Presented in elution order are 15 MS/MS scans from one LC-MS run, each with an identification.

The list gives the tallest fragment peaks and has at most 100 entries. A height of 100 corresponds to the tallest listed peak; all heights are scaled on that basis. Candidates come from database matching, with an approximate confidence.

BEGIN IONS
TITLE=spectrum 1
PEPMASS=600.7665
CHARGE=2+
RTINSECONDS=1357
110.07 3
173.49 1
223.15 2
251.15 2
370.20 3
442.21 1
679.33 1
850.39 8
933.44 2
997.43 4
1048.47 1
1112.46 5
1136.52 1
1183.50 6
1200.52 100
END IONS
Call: HIHYGAGNM(ox)NA [0.90]
Interpreted peaks: 110.07 is imm(H), 223.15 is a2, 251.15 is b2, 370.20 is b3-H2O, 679.33 is b6, 850.39 is b8, 933.44 is b9-CH4SO, 997.43 is b9, 1200.52 is p

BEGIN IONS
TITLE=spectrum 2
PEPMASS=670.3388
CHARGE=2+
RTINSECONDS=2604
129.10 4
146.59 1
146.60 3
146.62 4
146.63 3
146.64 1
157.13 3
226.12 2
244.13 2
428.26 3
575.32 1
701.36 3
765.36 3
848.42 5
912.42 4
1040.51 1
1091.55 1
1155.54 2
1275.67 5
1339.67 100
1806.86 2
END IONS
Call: AIDKFSADGM(ox)RL [0.90]
Interpreted peaks: 157.13 is a2, 428.26 is y4-CH4SO, 575.32 is b5, 701.36 is y7-CH4SO, 765.36 is y7, 848.42 is b8, 912.42 is y8, 1040.51 is y9, 1091.55 is y10-CH4SO, 1155.54 is y10, 1339.67 is p

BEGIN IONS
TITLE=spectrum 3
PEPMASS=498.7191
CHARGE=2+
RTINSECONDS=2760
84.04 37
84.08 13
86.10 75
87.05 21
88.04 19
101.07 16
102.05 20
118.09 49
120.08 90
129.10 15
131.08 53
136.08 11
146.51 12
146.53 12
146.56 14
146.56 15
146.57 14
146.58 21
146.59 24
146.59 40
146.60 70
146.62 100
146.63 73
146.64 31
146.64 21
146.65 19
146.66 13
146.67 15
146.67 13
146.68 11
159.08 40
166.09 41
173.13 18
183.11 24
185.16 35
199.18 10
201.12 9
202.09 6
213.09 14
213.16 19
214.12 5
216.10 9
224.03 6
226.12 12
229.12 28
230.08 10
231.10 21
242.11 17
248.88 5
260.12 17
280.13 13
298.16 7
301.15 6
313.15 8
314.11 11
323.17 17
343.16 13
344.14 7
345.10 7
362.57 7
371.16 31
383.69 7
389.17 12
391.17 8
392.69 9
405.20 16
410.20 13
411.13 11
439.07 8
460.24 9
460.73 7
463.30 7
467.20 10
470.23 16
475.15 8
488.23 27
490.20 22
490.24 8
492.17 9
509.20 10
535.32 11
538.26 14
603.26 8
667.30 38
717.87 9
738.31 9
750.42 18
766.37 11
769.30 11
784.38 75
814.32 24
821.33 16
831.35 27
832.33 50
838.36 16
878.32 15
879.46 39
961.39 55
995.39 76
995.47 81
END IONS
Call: SATEVDNNF [0.99]
Interpreted peaks: 84.04 is imm(E-H2O), 87.05 is imm(N), 88.04 is imm(D), 102.05 is imm(E), 120.08 is imm(F), 131.08 is a2, 159.08 is b2, 166.09 is y1, 242.11 is b3-H2O, 260.12 is b3, 280.13 is y2, 344.14 is int EVD, 371.16 is b4-H2O, 389.17 is b4, 460.24 is a5, 470.23 is b5-H2O, 488.23 is b5, 490.20 is p-NH3^2, 492.17 is y4-NH3, 509.20 is y4, 603.26 is b6, 814.32 is b8-NH3, 821.33 is y7-NH3, 831.35 is b8, 838.36 is y7

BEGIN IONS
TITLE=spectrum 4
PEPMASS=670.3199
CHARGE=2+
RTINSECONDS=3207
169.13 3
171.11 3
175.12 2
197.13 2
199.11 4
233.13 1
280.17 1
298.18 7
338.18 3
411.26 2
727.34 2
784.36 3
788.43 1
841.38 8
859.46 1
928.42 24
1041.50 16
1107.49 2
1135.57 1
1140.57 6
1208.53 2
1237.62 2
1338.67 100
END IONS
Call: GM(ox)FEAGDRQVTL [0.90]
Interpreted peaks: 788.43 is y7, 859.46 is y8, 1107.49 is b10, 1135.57 is y10, 1208.53 is b11

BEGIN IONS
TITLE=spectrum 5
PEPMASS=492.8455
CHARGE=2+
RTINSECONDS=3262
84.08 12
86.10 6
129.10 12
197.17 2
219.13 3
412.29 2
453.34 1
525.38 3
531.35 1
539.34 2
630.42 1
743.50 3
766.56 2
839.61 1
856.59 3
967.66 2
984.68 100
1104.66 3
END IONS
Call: KLLVKAITV [0.90]
Interpreted peaks: 84.08 is imm(K-NH3), 86.10 is imm(L/I), 219.13 is y2, 531.35 is y5, 630.42 is y6, 743.50 is y7, 766.56 is b7, 856.59 is y8, 984.68 is p

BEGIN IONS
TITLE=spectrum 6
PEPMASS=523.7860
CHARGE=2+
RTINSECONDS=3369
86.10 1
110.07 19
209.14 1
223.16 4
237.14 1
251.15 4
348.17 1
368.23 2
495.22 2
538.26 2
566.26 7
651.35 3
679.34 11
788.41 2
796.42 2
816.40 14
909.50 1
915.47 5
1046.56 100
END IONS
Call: HLDEAIHVL [0.99]
Interpreted peaks: 86.10 is imm(L/I), 110.07 is imm(H), 209.14 is int HV-CO, 223.16 is a2, 237.14 is int HV, 251.15 is b2, 348.17 is b3-H2O, 368.23 is y3, 495.22 is b4, 538.26 is a5, 566.26 is b5, 651.35 is a6, 679.34 is b6, 788.41 is a7, 796.42 is y7, 816.40 is b7, 909.50 is y8, 915.47 is b8, 1046.56 is p

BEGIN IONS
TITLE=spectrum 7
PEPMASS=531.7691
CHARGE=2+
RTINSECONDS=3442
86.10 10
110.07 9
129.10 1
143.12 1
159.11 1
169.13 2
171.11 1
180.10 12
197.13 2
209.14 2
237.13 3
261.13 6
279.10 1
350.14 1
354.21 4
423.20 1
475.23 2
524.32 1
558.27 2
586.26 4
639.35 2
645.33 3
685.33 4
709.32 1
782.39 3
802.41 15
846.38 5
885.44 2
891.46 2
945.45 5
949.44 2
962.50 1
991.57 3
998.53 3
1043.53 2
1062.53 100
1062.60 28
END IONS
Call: LM(ox)YDAVHVV [0.99]
Interpreted peaks: 86.10 is imm(L/I), 110.07 is imm(H), 197.13 is b2-CH4SO, 261.13 is b2, 350.14 is int YDA, 354.21 is y3, 423.20 is int DAVH, 475.23 is y8^2, 524.32 is y5, 639.35 is y6, 645.33 is b6-CH4SO, 709.32 is b6, 782.39 is b7-CH4SO, 802.41 is y7, 846.38 is b7, 885.44 is y8-CH4SO, 945.45 is b8, 949.44 is y8, 1062.53 is p

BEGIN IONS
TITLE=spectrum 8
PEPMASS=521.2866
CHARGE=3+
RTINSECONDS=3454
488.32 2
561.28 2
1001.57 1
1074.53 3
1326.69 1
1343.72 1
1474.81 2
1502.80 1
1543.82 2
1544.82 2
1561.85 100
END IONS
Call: RQFEIERDLRLS [0.90]
Interpreted peaks: 488.32 is y4, 561.28 is b4, 1001.57 is y8, 1074.53 is b8, 1326.69 is b10-NH3, 1343.72 is b10, 1561.85 is p

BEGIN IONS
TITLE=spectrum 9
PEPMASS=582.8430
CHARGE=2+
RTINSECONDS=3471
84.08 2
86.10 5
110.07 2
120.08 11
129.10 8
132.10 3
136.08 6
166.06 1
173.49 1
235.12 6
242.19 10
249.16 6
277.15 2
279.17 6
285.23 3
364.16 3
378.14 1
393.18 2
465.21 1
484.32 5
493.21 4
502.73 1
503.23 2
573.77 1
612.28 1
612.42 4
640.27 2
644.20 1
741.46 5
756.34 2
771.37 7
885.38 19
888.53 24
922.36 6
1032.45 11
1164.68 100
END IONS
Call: YIFEKPRIV [0.99]
Interpreted peaks: 84.08 is imm(K-NH3), 86.10 is imm(L/I), 120.08 is imm(F), 136.08 is imm(Y), 249.16 is a2, 277.15 is b2, 484.32 is y4, 612.42 is y5, 741.46 is y6, 888.53 is y7, 1164.68 is p

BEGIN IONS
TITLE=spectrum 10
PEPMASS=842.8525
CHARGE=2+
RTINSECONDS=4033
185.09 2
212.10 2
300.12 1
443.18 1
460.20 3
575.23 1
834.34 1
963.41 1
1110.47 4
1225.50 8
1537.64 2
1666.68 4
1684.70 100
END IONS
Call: DPSDDTKGFFDPNTE [0.90]
Interpreted peaks: 185.09 is a2, 300.12 is b3, 443.18 is y4-NH3, 460.20 is y4, 575.23 is y5, 834.34 is p-NH3^2, 963.41 is b9, 1110.47 is b10, 1225.50 is b11, 1537.64 is b14, 1684.70 is p

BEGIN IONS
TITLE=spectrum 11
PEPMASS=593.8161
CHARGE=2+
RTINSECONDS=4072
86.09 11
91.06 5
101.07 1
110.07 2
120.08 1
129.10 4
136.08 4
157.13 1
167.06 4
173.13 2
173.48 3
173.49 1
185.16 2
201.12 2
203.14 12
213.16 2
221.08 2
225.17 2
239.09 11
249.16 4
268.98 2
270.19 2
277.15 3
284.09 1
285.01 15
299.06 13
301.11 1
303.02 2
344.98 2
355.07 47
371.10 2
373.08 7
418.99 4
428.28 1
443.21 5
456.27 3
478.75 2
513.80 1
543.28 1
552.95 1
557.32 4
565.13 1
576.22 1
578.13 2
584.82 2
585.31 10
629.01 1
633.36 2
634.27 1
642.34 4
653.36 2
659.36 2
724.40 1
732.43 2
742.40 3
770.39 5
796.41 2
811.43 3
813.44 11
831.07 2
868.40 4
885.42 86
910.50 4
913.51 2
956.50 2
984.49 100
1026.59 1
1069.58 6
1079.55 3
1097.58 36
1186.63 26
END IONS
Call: RLWEGQDVLA [0.99]
Interpreted peaks: 86.09 is imm(L/I), 101.07 is imm(Q), 185.16 is int VL-CO, 203.14 is y2, 213.16 is int VL, 270.19 is b2, 301.11 is int GQD, 428.28 is a3, 443.21 is b7^2, 456.27 is b3, 557.32 is a4, 585.31 is b4, 642.34 is b5, 742.40 is a6, 770.39 is b6, 868.40 is b7-NH3, 885.42 is b7, 956.50 is a8, 984.49 is b8, 1069.58 is a9, 1097.58 is b9

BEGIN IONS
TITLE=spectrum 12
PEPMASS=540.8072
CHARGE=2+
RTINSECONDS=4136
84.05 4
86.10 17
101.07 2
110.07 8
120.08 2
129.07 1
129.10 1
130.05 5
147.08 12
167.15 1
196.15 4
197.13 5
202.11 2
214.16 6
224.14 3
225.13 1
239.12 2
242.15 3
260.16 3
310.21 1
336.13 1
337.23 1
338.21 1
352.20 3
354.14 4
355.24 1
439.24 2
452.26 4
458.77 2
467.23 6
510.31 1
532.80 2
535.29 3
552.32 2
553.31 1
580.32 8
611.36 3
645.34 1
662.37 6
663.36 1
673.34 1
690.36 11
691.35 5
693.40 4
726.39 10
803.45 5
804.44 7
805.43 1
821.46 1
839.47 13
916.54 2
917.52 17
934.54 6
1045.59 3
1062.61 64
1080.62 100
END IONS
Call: QLIDTHLLQ [0.99]
Interpreted peaks: 84.05 is imm(Q-NH3), 86.10 is imm(L/I), 101.07 is a1, 110.07 is imm(H), 129.07 is y1-H2O, 130.05 is y1-NH3, 147.08 is y1, 214.16 is a2, 224.14 is b2-H2O, 225.13 is b2-NH3, 242.15 is b2, 260.16 is y2, 336.13 is int DTH-H2O, 337.23 is b3-H2O, 338.21 is b3-NH3, 352.20 is int THL, 354.14 is int DTH, 355.24 is b3, 452.26 is b4-H2O, 458.77 is b8-H2O^2, 467.23 is int IDTH, 510.31 is y4, 553.31 is b5-H2O, 611.36 is y5, 690.36 is b6-H2O, 691.35 is b6-NH3, 726.39 is y6, 803.45 is b7-H2O, 804.44 is b7-NH3, 821.46 is b7, 839.47 is y7, 916.54 is b8-H2O, 917.52 is b8-NH3, 934.54 is b8, 1080.62 is p

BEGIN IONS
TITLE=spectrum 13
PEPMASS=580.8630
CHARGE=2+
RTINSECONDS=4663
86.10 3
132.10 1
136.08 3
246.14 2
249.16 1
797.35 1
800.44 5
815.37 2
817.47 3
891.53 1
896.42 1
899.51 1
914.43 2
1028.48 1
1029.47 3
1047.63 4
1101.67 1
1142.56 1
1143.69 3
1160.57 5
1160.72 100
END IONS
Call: RLYLRDVIL [0.90]
Interpreted peaks: 86.10 is imm(L/I), 132.10 is y1, 136.08 is imm(Y), 800.44 is b6-NH3, 817.47 is b6, 891.53 is y7, 899.51 is b7-NH3, 1160.72 is p

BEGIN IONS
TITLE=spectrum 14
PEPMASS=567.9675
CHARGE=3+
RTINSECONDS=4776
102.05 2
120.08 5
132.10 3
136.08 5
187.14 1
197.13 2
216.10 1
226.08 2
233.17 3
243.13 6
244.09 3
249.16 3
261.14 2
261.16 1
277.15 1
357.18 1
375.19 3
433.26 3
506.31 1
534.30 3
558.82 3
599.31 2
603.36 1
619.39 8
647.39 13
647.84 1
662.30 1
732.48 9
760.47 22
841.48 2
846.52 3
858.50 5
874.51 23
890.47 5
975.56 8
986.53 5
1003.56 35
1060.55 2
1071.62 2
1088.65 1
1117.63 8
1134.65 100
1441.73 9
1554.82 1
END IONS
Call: FLFPHSVLVDDDGIK [0.90]
Interpreted peaks: 120.08 is imm(F), 233.17 is a2, 261.16 is b2, 599.31 is y11^2, 647.84 is y12^2, 662.30 is y6, 1060.55 is y10, 1441.73 is y13, 1554.82 is y14
Likely interfering peptide: YLRTLINEL (2+), giving 132.10 is y1, 261.14 is y2, 277.15 is b2, 375.19 is y3, 433.26 is b3, 534.30 is b4, 647.39 is b5, 760.47 is b6, 858.50 is y7, 874.51 is b7, 1003.56 is b8

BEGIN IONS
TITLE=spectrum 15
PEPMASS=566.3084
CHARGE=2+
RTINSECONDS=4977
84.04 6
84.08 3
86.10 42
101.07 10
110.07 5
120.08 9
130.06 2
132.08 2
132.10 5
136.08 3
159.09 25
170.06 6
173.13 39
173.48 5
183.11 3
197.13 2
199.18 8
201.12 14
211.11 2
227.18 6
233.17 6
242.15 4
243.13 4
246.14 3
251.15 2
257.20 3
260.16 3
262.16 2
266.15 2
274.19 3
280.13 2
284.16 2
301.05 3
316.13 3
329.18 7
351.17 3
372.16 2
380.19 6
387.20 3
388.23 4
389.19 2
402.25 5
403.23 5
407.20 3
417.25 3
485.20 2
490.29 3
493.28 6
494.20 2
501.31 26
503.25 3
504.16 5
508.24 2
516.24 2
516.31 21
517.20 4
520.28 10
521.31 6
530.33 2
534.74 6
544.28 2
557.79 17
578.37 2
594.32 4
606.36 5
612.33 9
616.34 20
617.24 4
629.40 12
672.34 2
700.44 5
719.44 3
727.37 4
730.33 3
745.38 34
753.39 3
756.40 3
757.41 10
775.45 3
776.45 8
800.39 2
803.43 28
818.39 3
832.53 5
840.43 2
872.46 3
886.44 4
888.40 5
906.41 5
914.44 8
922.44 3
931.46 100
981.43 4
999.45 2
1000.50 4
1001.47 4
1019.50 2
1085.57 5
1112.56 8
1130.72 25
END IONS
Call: SLQPSVLM(ox)QL [0.99]
Interpreted peaks: 84.04 is imm(Q-NH3), 86.10 is imm(L/I), 101.07 is imm(Q), 132.10 is y1, 173.13 is a2, 183.11 is b2-H2O, 201.12 is b2, 242.15 is y2-H2O, 243.13 is y2-NH3, 260.16 is y2, 266.15 is int PSV-H2O, 284.16 is int PSV, 329.18 is b3, 389.19 is y3-H2O, 407.20 is y3, 503.25 is y4-NH3, 520.28 is y4, 544.28 is int PSVLM(ox), 594.32 is b6-H2O, 612.33 is b6, 672.34 is int PSVLM(ox)Q, 803.43 is y7, 872.46 is b8

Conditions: Taxon: Homo sapiens. Experimental condition: run type: fraction series; strain: SK-N-MC expressing HLA-A*02:01; material: cells; health: Ewing sarcoma; treatment: untreated; extract: HLA class I peptides (bb7.2 immunoprecipitation); fraction: 2. Was there a digestion step? No, the peptides were measured without protease treatment. Analysis was carried out on Orbitrap Fusion.